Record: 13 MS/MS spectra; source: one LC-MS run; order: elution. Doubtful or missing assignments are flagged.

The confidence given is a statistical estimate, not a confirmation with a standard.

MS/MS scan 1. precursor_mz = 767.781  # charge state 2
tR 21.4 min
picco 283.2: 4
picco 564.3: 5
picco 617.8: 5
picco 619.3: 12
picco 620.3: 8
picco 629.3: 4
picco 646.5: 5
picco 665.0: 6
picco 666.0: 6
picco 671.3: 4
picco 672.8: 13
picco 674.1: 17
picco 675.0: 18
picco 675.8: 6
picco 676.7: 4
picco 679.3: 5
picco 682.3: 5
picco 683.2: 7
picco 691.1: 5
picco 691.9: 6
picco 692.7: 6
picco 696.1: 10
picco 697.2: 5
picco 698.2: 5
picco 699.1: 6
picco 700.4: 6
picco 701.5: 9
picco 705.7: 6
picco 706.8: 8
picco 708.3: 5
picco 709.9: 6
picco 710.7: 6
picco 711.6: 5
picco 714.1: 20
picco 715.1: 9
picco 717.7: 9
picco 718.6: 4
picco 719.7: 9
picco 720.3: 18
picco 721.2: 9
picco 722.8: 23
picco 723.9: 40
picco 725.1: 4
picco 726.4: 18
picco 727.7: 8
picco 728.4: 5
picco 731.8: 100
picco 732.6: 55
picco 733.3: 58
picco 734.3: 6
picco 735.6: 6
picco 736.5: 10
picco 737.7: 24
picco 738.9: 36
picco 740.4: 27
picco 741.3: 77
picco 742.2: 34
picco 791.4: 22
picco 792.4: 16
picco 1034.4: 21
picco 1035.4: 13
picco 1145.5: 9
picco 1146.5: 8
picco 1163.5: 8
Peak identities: 619.3 -> y4, 720.3 -> y5, 791.4 -> y6, 1034.4 -> y7, 1163.5 -> y8, 617.8 -> y9++, 646.5 -> y10++, 675.0 -> y11++, 1145.5 -> y8-H2O, 283.2 -> b4-H2O, 726.4 -> b7-H2O, 721.2 -> y5 iso1, 1035.4 -> y7 iso1
Plausible peptides:
1) ADGGAEY[Phospho]ATY[Phospho]QTK	0.75
2) ADGGAEY[Phospho]ATYQT[Phospho]K	0.15
3) ADGGAEY[Phospho]AT[Phospho]YQTK	0.10
The peaks do not settle the modification site.

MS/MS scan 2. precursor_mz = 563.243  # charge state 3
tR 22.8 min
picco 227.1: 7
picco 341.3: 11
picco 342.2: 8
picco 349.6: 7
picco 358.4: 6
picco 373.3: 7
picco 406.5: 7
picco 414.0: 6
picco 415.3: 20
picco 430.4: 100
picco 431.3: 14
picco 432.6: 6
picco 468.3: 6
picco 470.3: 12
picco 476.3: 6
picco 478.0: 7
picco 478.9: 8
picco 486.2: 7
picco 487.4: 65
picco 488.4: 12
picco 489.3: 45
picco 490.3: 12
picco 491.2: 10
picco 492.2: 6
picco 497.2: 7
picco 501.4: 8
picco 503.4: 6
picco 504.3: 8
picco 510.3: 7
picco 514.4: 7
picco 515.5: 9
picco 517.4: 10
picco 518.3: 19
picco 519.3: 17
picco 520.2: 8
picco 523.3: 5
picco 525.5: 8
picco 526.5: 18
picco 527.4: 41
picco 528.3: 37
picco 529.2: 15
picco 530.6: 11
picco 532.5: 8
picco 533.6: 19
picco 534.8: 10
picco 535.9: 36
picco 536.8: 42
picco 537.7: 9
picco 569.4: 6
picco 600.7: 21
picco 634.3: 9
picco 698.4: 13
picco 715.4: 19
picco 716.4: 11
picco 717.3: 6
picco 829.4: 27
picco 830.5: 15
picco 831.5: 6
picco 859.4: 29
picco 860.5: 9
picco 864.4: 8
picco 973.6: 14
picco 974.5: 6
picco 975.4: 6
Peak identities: 859.4 -> y7, 430.4 -> y7++, 973.6 -> y8, 487.4 -> y8++, 489.3 -> b4, 715.4 -> b6, 358.4 -> b6++, 829.4 -> b7, 501.4 -> y5-H2O, 569.4 -> b5-NH3, 698.4 -> b6-NH3, 415.3 -> b7++ or y4-NH3, 490.3 -> b4 iso1, 716.4 -> b6 iso1, 830.5 -> b7 iso1, 860.5 -> y7 iso1, 974.5 -> y8 iso1
Plausible peptides:
1) RGQM[Oxidation]PENPY[Phospho]SEVGK	0.90
PTMs: oxidation on M4 and phosphorylation on Y9
Molecular formula: C67H107N20O27PS
Calculated mass: 1686.7073 Da
Intensity explained: 42%
Backbone bonds with an ion: 3 of 13
Order not fixed by the main ion series: R1-M4, P5-E6, P8-K14

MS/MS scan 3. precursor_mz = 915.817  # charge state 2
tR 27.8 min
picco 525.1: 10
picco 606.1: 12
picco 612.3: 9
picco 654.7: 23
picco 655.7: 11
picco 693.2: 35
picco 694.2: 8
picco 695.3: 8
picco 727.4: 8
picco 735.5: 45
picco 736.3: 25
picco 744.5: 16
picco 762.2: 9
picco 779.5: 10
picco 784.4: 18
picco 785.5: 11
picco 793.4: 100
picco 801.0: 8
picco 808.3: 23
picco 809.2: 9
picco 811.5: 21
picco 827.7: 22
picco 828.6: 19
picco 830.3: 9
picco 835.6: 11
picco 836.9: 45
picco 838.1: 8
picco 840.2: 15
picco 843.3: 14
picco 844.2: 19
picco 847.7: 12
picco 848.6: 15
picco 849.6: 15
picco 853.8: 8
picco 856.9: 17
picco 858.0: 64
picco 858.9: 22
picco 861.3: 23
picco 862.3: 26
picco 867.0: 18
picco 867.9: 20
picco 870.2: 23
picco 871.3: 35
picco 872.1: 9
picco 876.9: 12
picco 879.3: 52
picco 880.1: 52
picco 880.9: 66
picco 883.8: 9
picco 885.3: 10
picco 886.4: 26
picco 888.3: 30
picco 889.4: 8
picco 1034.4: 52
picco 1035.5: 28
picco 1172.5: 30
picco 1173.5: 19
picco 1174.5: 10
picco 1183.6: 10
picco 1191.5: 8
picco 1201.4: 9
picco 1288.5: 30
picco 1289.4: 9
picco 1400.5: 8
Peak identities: 606.1 -> y4, 693.2 -> y5, 808.3 -> y6, 1034.4 -> y8, 1201.4 -> y9, 1288.5 -> y10, 793.4 -> y13++, 836.9 -> y14++, 1400.5 -> y11-NH3, 525.1 -> b6-H2O, 612.3 -> b7-H2O, 867.0 -> precursor-H3PO4++, 694.2 -> y5 iso1, 809.2 -> y6 iso1, 1035.5 -> y8 iso1, 1289.4 -> y10 iso1
Plausible peptides:
1) ASSPAESS[Phospho]PEDSGY[Phospho]MR	0.90
PTMs: phosphorylation on S8 and phosphorylation on Y14
Molecular formula: C67H105N19O35P2S
Calculated mass: 1829.6216 Da
Intensity explained: 30%
Backbone bonds with an ion: 8 of 15
Order not fixed by the main ion series: A1-S2, P4-E6, P9-E10, G13-R16

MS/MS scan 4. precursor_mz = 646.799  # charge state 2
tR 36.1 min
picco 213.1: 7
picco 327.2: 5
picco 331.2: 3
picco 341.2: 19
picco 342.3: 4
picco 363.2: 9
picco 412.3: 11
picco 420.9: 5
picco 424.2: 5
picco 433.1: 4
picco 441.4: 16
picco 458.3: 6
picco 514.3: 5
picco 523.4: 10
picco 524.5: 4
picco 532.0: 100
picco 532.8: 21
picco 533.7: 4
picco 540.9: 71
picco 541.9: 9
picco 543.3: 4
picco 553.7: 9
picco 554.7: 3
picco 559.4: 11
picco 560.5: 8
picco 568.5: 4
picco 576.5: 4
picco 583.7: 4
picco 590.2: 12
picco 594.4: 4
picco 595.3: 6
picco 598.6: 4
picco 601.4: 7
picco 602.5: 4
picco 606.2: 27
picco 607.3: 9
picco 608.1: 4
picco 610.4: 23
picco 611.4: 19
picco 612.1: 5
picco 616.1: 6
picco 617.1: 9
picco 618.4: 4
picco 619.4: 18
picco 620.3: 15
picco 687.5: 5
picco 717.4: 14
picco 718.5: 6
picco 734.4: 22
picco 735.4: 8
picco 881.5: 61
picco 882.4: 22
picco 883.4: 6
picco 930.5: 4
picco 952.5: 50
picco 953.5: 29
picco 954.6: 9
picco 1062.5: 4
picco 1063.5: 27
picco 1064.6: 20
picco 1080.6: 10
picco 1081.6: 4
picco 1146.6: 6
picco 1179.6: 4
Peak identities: 363.2 -> y3, 606.2 -> y4, 734.4 -> y5, 881.5 -> y6, 441.4 -> y6++, 952.5 -> y7, 1080.6 -> y8, 540.9 -> y8++, 1179.6 -> y9, 590.2 -> y9++, 213.1 -> b2, 341.2 -> b3, 412.3 -> b4, 559.4 -> b5, 687.5 -> b6, 930.5 -> b7, 1146.6 -> b9, 1062.5 -> y8-H2O, 1063.5 -> y8-NH3, 532.0 -> y8-H2O++, 607.3 -> y4 iso1, 735.4 -> y5 iso1, 882.4 -> y6 iso1, 953.5 -> y7 iso1, 1064.6 -> y8-NH3 iso1, 1081.6 -> y8 iso1
Plausible peptides:
1) LVQAFQY[Phospho]TDK	0.99
PTMs: phosphorylation on Y7
Molecular formula: C56H86N13O20P
Calculated mass: 1291.5850 Da
Intensity explained: 66%
Backbone bonds with an ion: 8 of 9
Order not fixed by the main ion series: T8-D9

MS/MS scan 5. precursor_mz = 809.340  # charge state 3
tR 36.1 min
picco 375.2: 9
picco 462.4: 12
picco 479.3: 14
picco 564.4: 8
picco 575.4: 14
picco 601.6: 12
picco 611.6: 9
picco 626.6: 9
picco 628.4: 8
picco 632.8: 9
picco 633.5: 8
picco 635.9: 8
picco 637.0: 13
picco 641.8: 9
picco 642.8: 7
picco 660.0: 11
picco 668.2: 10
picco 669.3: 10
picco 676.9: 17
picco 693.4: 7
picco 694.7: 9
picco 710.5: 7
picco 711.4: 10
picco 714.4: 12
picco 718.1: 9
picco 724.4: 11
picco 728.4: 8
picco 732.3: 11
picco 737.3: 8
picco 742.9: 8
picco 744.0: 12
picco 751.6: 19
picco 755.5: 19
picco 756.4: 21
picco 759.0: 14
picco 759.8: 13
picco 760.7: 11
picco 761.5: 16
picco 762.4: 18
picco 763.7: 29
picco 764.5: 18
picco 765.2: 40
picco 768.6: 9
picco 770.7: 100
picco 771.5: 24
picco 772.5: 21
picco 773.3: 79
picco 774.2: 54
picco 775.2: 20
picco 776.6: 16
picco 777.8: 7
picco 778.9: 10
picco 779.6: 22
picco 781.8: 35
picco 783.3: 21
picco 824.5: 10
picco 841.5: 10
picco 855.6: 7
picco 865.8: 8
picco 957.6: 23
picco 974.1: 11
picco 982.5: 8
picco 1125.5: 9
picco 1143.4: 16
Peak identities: 462.4 -> y4, 575.4 -> y5, 761.5 -> y7, 957.6 -> y9, 641.8 -> y12++, 841.5 -> b7, 601.6 -> b11++, 628.4 -> y13-H3PO4++, 724.4 -> b6-H2O, 824.5 -> b15-H2O++ or b7-NH3
Plausible peptides:
1) EMEHNTVC[+58.0055]AAGTS[+79.9663]PVGEIGEEK	0.55
2) EMEHNTVC[+58.0055]AAGT[+79.9663]SPVGEIGEEK	0.30
3) another sequence or form	0.15
The peaks do not settle the modification site.

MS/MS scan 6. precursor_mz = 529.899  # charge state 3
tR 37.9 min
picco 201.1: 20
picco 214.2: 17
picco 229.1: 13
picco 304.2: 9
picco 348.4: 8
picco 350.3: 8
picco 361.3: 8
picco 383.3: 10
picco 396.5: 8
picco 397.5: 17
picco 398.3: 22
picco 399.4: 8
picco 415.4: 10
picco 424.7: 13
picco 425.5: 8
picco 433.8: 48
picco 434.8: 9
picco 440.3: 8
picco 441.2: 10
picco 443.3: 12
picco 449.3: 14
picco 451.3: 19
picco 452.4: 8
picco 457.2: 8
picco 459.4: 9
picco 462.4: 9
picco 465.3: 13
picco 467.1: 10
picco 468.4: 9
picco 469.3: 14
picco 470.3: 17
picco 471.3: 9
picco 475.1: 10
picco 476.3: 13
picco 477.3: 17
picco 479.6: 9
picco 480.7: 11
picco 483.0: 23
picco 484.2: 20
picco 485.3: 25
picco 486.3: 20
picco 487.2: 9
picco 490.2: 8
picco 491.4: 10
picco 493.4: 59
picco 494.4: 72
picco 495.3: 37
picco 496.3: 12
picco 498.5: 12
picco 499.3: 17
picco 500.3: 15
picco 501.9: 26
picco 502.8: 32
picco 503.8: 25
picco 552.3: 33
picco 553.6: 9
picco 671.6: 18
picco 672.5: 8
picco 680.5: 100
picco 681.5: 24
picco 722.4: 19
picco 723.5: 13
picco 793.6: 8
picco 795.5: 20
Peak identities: 304.2 -> y2, 451.3 -> y3, 795.5 -> y5, 433.8 -> y6++, 490.2 -> y7++, 680.5 -> y11++, 229.1 -> b2, 465.3 -> b4, 722.4 -> b7, 793.6 -> b8, 397.5 -> b8++, 201.1 -> a2, 552.3 -> y4 or b5
Plausible peptides:
1) DIVHSGLAY[Phospho]TM[Oxidation]ER	0.98
PTMs: phosphorylation on Y9 and oxidation on M11
Molecular formula: C64H103N18O25PS
Calculated mass: 1586.6800 Da
Intensity explained: 29%
Backbone bonds with an ion: 7 of 12
Order not fixed by the main ion series: D1-I2, V3-H4, S5-G6, Y9-T10, E12-R13

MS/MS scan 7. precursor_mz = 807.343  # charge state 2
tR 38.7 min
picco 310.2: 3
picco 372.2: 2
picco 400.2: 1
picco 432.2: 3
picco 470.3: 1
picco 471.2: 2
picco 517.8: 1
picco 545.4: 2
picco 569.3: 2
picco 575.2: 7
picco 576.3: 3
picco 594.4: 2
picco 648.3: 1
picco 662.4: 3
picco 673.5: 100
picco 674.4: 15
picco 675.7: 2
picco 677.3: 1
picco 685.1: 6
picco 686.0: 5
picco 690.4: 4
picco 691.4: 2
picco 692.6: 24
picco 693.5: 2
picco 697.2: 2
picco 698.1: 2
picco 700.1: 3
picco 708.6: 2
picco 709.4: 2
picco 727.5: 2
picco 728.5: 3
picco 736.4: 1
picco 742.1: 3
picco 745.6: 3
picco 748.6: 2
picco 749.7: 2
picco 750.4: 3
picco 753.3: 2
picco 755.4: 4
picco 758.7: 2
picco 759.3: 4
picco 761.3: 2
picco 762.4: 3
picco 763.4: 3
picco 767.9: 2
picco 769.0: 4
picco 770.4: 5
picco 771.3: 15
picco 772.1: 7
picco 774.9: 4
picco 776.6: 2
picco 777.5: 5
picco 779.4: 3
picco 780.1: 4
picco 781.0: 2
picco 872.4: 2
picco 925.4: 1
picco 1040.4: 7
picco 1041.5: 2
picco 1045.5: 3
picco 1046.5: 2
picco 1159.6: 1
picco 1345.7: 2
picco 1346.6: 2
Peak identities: 432.2 -> y3, 1045.5 -> y7, 692.6 -> y10++, 310.2 -> b3-H2O, 1046.5 -> y7 iso1
Plausible peptides:
1) DDPQLY[Phospho]QEIQER	0.90
PTMs: phosphorylation on Y6
Molecular formula: C65H101N18O28P
Calculated mass: 1612.6770 Da
Intensity explained: 11%
Backbone bonds with an ion: 3 of 11
Order not fixed by the main ion series: P3-L5, Y6-I9, Q10-R12

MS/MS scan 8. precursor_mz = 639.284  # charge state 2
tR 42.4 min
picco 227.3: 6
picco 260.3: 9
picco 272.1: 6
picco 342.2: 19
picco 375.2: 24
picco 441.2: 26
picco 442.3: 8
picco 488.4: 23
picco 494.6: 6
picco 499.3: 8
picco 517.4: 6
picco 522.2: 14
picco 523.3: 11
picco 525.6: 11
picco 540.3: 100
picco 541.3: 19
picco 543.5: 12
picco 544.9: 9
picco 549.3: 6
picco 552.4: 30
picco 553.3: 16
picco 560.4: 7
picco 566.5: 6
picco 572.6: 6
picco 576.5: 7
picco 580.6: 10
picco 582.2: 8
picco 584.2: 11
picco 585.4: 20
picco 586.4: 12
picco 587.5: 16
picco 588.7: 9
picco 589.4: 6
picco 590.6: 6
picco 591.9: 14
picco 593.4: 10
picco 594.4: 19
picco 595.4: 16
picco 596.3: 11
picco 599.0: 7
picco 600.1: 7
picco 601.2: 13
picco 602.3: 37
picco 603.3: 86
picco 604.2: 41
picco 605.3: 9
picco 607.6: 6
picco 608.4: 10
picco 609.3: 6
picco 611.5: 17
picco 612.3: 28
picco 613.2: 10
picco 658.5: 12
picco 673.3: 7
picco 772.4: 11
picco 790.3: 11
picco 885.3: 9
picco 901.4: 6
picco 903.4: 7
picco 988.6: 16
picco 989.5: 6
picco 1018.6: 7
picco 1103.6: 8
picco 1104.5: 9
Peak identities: 260.3 -> y2, 375.2 -> y3, 488.4 -> y4, 587.5 -> y5, 658.5 -> y6, 901.4 -> y7, 988.6 -> y8, 1103.6 -> y9, 552.4 -> y9++, 790.3 -> b7, 903.4 -> b8, 1018.6 -> b9, 272.1 -> b3-H2O, 602.3 -> b5-H2O, 673.3 -> b6-H2O, 772.4 -> b7-H2O, 885.3 -> b8-H2O, 989.5 -> y8 iso1
Plausible peptides:
1) SSDSY[Phospho]AVIDLK	0.90
2) SSDS[Phospho]YAVIDLK	0.05
The peaks do not settle the modification site.
PTMs: phosphorylation on Y5
Molecular formula: C52H85N12O23P
Calculated mass: 1276.5588 Da
Intensity explained: 26%
Backbone bonds with an ion: 8 of 10
Order not fixed by the main ion series: L10-K11

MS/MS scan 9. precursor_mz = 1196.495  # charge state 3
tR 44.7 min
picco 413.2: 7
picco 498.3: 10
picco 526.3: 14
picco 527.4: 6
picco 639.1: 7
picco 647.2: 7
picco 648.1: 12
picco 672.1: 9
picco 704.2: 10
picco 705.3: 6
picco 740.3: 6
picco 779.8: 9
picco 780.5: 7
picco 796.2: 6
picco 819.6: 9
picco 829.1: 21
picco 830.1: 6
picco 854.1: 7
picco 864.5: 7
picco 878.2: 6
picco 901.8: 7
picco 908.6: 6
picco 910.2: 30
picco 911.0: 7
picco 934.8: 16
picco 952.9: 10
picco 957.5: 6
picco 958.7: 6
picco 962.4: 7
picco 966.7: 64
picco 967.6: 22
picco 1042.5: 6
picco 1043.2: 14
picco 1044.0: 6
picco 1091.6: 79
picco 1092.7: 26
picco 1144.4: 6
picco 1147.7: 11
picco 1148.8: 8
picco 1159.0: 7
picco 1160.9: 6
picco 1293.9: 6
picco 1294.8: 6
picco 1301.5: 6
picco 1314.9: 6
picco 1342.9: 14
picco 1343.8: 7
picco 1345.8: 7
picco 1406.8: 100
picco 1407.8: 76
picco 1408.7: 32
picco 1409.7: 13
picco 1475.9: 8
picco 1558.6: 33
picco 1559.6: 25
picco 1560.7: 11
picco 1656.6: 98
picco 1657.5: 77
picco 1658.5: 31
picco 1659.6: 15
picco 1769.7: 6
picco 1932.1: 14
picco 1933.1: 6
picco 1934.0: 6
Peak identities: 962.4 -> y8, 1301.5 -> y11, 1656.6 -> y14, 829.1 -> y14++, 1769.7 -> y15, 1043.2 -> y18++, 1091.6 -> y19++, 1147.7 -> y31+++, 819.6 -> b8, 1293.9 -> b12, 1406.8 -> b13, 704.2 -> b13++, 910.2 -> b17++, 1932.1 -> b18, 966.7 -> b18++, 1144.4 -> b21++, 1558.6 -> y14-H3PO4, 779.8 -> y14-H3PO4++, 1042.5 -> y19-H3PO4++, 1475.9 -> a14, 1407.8 -> b13 iso1, 1657.5 -> y14 iso1, 1933.1 -> b18 iso1
Plausible peptides:
1) M[Oxidation]LPHAPGVQM[Oxidation]QAIPEDAIPEES[Phospho]GDEDEDDPDK	0.90
PTMs: oxidation on M1, oxidation on M10 and phosphorylation on S22
Molecular formula: C145H224N37O63PS2
Calculated mass: 3586.4641 Da
Intensity explained: 62%
Backbone bonds with an ion: 9 of 31
Order not fixed by the main ion series: L2-V8, Q9-A12, E15-A17, P19-E21, S22-D24, E25-K32

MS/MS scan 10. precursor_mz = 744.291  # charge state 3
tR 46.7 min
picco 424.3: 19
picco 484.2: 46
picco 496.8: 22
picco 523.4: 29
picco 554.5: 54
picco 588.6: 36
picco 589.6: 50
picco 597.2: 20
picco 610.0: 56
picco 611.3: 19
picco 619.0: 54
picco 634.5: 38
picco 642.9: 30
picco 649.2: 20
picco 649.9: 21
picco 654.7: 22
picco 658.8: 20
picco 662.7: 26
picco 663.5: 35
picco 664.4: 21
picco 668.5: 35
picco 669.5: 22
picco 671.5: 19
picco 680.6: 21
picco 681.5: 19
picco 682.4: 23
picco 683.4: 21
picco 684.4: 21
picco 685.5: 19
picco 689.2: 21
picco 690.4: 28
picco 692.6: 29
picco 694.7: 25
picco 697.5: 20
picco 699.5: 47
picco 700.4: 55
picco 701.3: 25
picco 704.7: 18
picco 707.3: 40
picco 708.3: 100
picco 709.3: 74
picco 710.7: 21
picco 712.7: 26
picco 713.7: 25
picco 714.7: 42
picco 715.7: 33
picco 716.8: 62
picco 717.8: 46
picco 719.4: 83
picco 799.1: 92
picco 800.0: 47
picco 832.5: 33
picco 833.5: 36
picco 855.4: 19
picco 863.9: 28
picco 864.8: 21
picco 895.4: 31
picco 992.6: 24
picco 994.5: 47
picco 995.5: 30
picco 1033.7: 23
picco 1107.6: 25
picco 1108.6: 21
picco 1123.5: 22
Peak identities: 719.4 -> y5, 832.5 -> y6, 863.9 -> y13++, 634.5 -> b6, 895.4 -> b8, 994.5 -> b9, 1123.5 -> b10, 700.4 -> b12++, 995.5 -> b9 iso1
Plausible peptides:
1) DSSSQENM[+15.9949]VEDC[+58.0055]LY[+79.9663]ETVK	0.80
2) DSSSQENM[+15.9949]VEDC[+58.0055]LYET[+79.9663]VK	0.05
The peaks do not settle the modification site.

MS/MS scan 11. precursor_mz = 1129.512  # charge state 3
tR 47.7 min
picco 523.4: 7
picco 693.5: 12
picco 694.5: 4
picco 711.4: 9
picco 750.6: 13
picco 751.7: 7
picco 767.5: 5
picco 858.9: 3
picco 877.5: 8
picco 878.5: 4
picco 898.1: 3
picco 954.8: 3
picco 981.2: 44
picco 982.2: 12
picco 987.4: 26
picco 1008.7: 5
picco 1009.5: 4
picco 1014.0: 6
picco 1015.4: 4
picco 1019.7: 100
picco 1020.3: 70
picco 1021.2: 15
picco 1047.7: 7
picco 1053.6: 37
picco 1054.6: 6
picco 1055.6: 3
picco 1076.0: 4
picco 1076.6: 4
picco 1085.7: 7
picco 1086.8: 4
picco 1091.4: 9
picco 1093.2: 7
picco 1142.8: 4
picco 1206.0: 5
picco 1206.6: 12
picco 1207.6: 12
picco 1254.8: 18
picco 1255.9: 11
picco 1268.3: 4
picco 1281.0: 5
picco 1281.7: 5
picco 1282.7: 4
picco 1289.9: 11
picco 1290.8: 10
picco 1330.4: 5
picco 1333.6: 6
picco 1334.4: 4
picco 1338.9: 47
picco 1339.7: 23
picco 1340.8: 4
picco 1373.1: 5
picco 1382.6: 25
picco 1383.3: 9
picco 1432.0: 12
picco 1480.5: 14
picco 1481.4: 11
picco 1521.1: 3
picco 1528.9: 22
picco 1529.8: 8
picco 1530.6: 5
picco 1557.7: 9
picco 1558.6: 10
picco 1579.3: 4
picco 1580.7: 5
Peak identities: 523.4 -> y5, 767.5 -> y7, 1206.6 -> y10, 1557.7 -> y13, 1254.8 -> y21++, 1338.9 -> y23++, 1480.5 -> y26++, 987.4 -> y26+++, 1528.9 -> y27++, 1019.7 -> y27+++, 1579.3 -> y28++, 1053.6 -> y28+++, 711.4 -> b7, 1093.2 -> y19-H3PO4++, 693.5 -> b7-H2O, 1091.4 -> b20++ or y9-H2O, 1289.9 -> y23-H3PO4++ or y22++, 1432.0 -> y25++ or b14, 1558.6 -> y13 iso1
Plausible peptides:
1) TQTPPVSPAPQPTEERLPSS[Phospho]PVY[Phospho]EDAASFK	0.70
2) TQTPPVSPAPQPTEERLPS[Phospho]SPVY[Phospho]EDAASFK	0.15
3) TQTPPVSPAPQPTEERLPS[Phospho]S[Phospho]PVYEDAASFK	0.05
The peaks do not settle the modification site.

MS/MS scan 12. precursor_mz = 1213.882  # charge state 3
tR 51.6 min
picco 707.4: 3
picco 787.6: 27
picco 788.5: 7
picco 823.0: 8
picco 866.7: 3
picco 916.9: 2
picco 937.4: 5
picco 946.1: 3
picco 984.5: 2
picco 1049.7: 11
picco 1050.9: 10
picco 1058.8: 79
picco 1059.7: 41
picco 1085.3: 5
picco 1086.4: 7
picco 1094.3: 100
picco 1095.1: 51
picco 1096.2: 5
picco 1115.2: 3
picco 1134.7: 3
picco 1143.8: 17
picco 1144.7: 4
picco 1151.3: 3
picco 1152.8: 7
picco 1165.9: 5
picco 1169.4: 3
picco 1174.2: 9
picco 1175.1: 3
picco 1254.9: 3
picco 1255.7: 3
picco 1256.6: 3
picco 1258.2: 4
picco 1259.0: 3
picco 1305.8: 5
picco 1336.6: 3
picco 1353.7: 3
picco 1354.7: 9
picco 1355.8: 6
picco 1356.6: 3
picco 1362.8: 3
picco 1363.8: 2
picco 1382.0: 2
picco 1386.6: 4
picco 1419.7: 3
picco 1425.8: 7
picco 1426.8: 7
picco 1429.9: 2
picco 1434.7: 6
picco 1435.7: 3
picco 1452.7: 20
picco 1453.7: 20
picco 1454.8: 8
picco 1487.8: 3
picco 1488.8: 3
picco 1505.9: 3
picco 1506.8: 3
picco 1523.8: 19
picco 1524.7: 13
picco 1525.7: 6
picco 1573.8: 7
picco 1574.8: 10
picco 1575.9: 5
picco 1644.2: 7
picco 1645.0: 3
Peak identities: 1574.8 -> y16, 1058.8 -> y22++, 1094.3 -> y23++, 1143.8 -> y24++, 1258.2 -> y26++, 1353.7 -> b14, 1452.7 -> b15, 1523.8 -> b16, 1354.7 -> b15-H3PO4, 1434.7 -> b15-H2O, 1425.8 -> b16-H3PO4, 1355.8 -> b15-H3PO4 iso1, 1426.8 -> b16-H3PO4 iso1, 1435.7 -> b15-H2O iso1, 1453.7 -> b15 iso1, 1524.7 -> b16 iso1, 1575.9 -> y16 iso1
Plausible peptides:
1) LAS[+79.9663]PSGSTSSGLEVVAPEGTSAPGGGPGTLDDSATIC[+58.0055]R	0.55
2) LASPS[+79.9663]GSTSSGLEVVAPEGTSAPGGGPGTLDDSATIC[+58.0055]R	0.10
3) LASPSGS[+79.9663]TSSGLEVVAPEGTSAPGGGPGTLDDSATIC[+58.0055]R	0.10
4) LASPSGSTSS[+79.9663]GLEVVAPEGTSAPGGGPGTLDDSATIC[+58.0055]R	0.05
5) another sequence or form	0.20
The peaks do not settle the modification site.

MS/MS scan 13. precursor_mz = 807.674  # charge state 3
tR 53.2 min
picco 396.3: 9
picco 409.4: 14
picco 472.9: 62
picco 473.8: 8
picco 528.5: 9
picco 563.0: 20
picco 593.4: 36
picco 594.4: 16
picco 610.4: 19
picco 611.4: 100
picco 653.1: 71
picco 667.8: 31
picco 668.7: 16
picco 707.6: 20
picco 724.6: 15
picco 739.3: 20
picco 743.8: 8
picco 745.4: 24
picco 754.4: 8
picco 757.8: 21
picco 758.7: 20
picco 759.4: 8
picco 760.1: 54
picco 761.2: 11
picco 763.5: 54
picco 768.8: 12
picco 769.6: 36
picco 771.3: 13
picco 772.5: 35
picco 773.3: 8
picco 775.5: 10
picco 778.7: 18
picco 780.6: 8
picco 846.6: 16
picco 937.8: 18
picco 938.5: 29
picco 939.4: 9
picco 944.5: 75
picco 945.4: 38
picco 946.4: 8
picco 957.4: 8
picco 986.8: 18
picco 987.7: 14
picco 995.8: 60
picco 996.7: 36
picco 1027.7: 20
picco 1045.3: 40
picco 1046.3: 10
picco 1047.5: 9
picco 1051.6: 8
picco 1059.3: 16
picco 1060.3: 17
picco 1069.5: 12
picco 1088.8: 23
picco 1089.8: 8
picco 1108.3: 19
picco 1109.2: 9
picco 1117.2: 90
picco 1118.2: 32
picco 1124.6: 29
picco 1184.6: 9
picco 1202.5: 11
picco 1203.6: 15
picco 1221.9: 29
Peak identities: 409.4 -> y3, 593.4 -> y5, 944.5 -> y8, 472.9 -> y8++, 610.4 -> y10++, 667.8 -> y11++, 724.6 -> y12++, 937.8 -> y15++, 995.8 -> y16++, 1045.3 -> y17++, 1088.8 -> y18++, 1117.2 -> y19++, 1202.5 -> b11, 846.6 -> y8-H3PO4, 760.1 -> y13++ or y6, 594.4 -> y5 iso1, 945.4 -> y8 iso1
Plausible peptides:
1) STGSVDY[Phospho]LALDFQPSS[Phospho]PSPHR	0.60
2) STGSVDY[Phospho]LALDFQPS[Phospho]SPSPHR	0.25
3) STGSVDY[Phospho]LALDFQPSSPS[Phospho]PHR	0.10
The peaks do not settle the modification site.

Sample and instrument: The sample comes from Homo sapiens. The study identifies direct substrates of the tyrosine phosphatase SHP2 (PTPN11) by combining three phosphoproteomic experiments in SHP2-knockout HEK293 cells re-expressing wild-type or substrate-trapping (C459S/D425A) SHP2 after EGF stimulation. The experiments are pull-down of the trapping mutant complex, global phosphotyrosine profiling, and an in vitro dephosphorylation assay of vanadate-released trapped substrates. DOK1 pull-downs were used for validation. EGF-stimulated HEK293 cells; tryptic digestion; phosphopeptides enriched by PolyMAC after immunoprecipitation, or by PT66 pY antibody plus PolyMAC for global analysis; LC-MS/MS on LTQ Orbitrap Velos; Proteome Discoverer 2.2. Conditions of this sample: strain: HEK293 SHP2 knockout; material: cells; genotype: SHP2 C459S/D425A substrate-trapping mutant; treatment: EGF; extract: global, PT66 phosphotyrosine antibody and PolyMAC enrichment. Digestion was done with trypsin. Instrument used: LTQ Orbitrap Velos. Fragmentation used: CID. Low-resolution MS/MS; allow 0.5 m/z on fragment masses.